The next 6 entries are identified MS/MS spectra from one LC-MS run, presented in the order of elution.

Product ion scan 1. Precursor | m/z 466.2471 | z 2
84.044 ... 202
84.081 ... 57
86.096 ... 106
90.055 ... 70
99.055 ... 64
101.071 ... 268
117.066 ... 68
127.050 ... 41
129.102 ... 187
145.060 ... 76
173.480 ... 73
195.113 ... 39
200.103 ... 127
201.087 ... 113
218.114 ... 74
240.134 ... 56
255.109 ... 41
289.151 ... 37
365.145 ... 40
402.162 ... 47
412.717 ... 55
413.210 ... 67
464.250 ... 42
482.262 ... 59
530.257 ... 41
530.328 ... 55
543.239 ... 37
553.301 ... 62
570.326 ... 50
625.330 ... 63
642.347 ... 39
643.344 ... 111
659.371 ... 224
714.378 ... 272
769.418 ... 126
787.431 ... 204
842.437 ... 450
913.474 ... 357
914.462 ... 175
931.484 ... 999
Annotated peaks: 84.044 -> imm E-18, 84.081 -> imm K-17, 86.096 -> imm L/I, 90.055 -> y1, 101.071 -> imm Q, 117.066 -> a2, 127.050 -> b2-18, 145.060 -> b2, 200.103 -> y2-18, 201.087 -> y2-17, 218.114 -> y2, 255.109 -> b3-18, 289.151 -> y3, 402.162 -> b4, 412.717 -> b8-18^2, 413.210 -> b8-17^2, 530.257 -> b5, 530.328 -> y5, 625.330 -> b6-18, 642.347 -> y6-17, 643.344 -> b6, 659.371 -> y6, 714.378 -> b7, 769.418 -> y7-18, 787.431 -> y7, 842.437 -> b8, 931.484 -> prec
Best candidate: GSQEKLAQA
How sure: 0.99
Competing matches: none close
Modifications: none | Intensity explained: 76% | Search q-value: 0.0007 | Neutral mass: 930.480 Da

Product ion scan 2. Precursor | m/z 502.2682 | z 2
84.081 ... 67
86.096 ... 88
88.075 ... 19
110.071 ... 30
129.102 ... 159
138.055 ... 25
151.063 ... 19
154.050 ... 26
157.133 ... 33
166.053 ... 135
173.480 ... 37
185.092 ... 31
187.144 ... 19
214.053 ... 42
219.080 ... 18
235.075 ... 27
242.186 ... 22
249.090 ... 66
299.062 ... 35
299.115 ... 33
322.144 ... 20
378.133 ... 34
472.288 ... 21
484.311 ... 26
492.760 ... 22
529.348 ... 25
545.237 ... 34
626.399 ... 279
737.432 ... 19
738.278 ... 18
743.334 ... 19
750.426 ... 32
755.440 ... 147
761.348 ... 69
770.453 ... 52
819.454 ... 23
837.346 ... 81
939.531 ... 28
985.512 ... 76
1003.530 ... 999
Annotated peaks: 86.096 -> imm L/I, 185.092 -> b2-64, 249.090 -> b2, 378.133 -> b3, 529.348 -> y5, 626.399 -> y6, 737.432 -> y7-18, 755.440 -> y7, 1003.530 -> prec
Best candidate: TM[+15.9949]EPALRAV
How sure: 0.90
Competing matches: none close
Modifications: oxidation on M2 | Intensity explained: 57% | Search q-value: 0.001 | Neutral mass: 1002.522 Da

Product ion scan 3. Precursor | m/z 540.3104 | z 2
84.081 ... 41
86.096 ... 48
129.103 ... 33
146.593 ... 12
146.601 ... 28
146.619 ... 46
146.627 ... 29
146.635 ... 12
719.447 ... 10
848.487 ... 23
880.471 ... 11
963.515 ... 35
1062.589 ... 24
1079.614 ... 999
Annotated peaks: 84.081 -> imm K-17, 86.096 -> imm L/I, 719.447 -> b6, 848.487 -> b7, 1079.614 -> prec
Best candidate: KTKFTIENV
How sure: 0.90
Competing matches: none close
Modifications: none | Intensity explained: 83% | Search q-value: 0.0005 | Neutral mass: 1078.606 Da

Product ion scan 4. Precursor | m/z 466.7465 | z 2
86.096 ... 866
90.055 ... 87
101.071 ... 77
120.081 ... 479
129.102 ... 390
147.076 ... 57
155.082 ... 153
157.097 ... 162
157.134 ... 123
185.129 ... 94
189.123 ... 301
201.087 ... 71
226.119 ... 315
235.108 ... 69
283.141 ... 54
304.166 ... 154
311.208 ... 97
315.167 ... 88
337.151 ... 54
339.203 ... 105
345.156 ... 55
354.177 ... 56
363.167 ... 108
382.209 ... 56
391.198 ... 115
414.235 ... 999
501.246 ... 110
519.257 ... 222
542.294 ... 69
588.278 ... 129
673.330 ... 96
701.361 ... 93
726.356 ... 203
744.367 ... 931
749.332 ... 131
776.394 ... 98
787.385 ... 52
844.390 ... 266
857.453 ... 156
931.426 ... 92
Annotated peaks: 86.096 -> imm L/I, 101.071 -> imm Q, 120.081 -> imm F, 129.102 -> a2, 155.082 -> int(PG), 157.097 -> b2, 157.134 -> int(AL-28), 185.129 -> int(AL), 189.123 -> y2, 226.119 -> int(QP), 235.108 -> int(FS), 283.141 -> int(QPG), 304.166 -> b3, 339.203 -> int(PGAL), 345.156 -> int(FSQ-18), 354.177 -> int(QPGA), 363.167 -> int(FSQ), 391.198 -> b4, 414.235 -> y5, 501.246 -> b5-18, 519.257 -> b5, 542.294 -> y6, 673.330 -> b7, 726.356 -> b8-18, 744.367 -> b8, 776.394 -> y8, 857.453 -> b9
Best candidate: GVFSQPGALG
How sure: 0.99
Competing matches: none close
Modifications: none | Intensity explained: 84% | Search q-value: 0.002 | Neutral mass: 931.478 Da

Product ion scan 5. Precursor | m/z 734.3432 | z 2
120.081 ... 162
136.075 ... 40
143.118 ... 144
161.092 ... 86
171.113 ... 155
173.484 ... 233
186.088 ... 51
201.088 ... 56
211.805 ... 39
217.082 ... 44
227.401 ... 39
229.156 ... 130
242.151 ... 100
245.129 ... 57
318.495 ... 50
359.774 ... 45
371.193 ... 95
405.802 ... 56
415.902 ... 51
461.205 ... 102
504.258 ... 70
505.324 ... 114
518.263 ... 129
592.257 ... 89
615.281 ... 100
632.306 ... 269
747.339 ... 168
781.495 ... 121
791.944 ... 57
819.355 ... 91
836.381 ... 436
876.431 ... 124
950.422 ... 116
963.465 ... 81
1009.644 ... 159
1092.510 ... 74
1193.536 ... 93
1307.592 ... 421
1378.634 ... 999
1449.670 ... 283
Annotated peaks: 120.081 -> imm F, 143.118 -> a2, 161.092 -> y2, 171.113 -> b2, 186.088 -> int(NA), 201.088 -> int(AE), 217.082 -> int(SE), 242.151 -> b3, 245.129 -> int(PF), 371.193 -> b4, 461.205 -> int(PFSE), 518.263 -> b5, 592.257 -> y6, 615.281 -> b6-17, 632.306 -> b6, 819.355 -> y8-17, 836.381 -> y8, 876.431 -> b8, 950.422 -> y9, 963.465 -> b9, 1092.510 -> b10, 1193.536 -> b11, 1307.592 -> b12, 1378.634 -> b13
Best candidate: GLAEFNPFSETNAA
How sure: 0.99
Competing matches: none close
Modifications: none | Intensity explained: 71% | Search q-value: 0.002 | Neutral mass: 1466.672 Da

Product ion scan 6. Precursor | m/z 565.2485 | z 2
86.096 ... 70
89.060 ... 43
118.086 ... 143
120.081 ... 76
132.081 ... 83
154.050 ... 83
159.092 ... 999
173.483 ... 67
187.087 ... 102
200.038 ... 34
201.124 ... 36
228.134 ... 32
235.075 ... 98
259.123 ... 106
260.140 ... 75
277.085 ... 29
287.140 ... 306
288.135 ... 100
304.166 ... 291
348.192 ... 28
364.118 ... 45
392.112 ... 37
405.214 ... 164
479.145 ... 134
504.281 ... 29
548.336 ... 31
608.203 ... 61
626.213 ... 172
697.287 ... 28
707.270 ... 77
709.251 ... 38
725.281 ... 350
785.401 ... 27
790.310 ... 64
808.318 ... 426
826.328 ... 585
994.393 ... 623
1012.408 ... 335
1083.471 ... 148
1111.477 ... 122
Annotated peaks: 118.086 -> y1, 120.081 -> imm F, 159.092 -> imm W, 201.124 -> int(VT), 235.075 -> b2, 260.140 -> int(TW-28), 277.085 -> int(M[+15.9949]E), 288.135 -> int(TW), 304.166 -> y2, 348.192 -> int(FVT), 364.118 -> b3, 392.112 -> int(M[+15.9949]ED), 405.214 -> y3, 479.145 -> b4, 504.281 -> y4, 608.203 -> b5-18, 626.213 -> b5, 697.287 -> a6, 707.270 -> b6-18, 725.281 -> b6, 808.318 -> b7-18, 826.328 -> b7, 994.393 -> b8-18, 1012.408 -> b8
Best candidate: SM[+15.9949]EDFVTWV
How sure: 0.99
Competing matches: none close
Modifications: oxidation on M2 | Intensity explained: 78% | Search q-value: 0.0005 | Neutral mass: 1128.482 Da

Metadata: This sample is of Homo sapiens origin. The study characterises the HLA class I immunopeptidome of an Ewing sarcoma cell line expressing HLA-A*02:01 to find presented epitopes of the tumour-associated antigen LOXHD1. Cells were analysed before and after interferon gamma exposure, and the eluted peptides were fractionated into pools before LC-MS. Conditions of this sample: run type: fraction series; strain: SK-N-MC expressing HLA-A*02:01; material: cells; health: Ewing sarcoma; treatment: untreated; extract: HLA class I peptides (bb7.2 immunoprecipitation); fraction: 8. Note that the peptides were measured with no protease digestion. Acquisition was done on Orbitrap Fusion.